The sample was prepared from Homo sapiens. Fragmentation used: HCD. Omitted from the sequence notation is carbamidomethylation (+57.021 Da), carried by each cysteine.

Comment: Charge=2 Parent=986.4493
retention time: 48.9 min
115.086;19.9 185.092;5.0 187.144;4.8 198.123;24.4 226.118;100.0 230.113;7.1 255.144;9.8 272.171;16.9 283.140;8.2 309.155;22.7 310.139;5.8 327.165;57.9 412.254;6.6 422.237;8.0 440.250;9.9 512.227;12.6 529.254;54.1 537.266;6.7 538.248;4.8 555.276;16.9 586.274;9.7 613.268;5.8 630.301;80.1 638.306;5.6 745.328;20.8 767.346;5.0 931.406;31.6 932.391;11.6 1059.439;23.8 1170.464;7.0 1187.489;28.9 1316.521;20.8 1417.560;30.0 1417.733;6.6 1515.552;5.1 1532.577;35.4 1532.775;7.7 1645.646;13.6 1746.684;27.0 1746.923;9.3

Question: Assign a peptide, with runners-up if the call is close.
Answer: PQTLDTEQQWDTPCPR [confident, 99%]

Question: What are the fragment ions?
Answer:
* 226.118 = b2
* 630.301 = y5
* 327.165 = b3
* 529.254 = y4
* 931.406 = y7
* 198.123 = a2
* 309.155 = b3-H2O
* 745.328 = y6
* 272.171 = y2
* 555.276 = b5
* 512.227 = y4-NH3
* 440.250 = b4
* 255.144 = y2-NH3
* 422.237 = b4-H2O
* 230.113 = QT internal
* 537.266 = b5-H2O
* 412.254 = a4
* 613.268 = y5-NH3
* 310.139 = b3-NH3
* 638.306 = b6-H2O
* 538.248 = b5-NH3

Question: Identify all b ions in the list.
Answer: b2, b3, b4 and b5.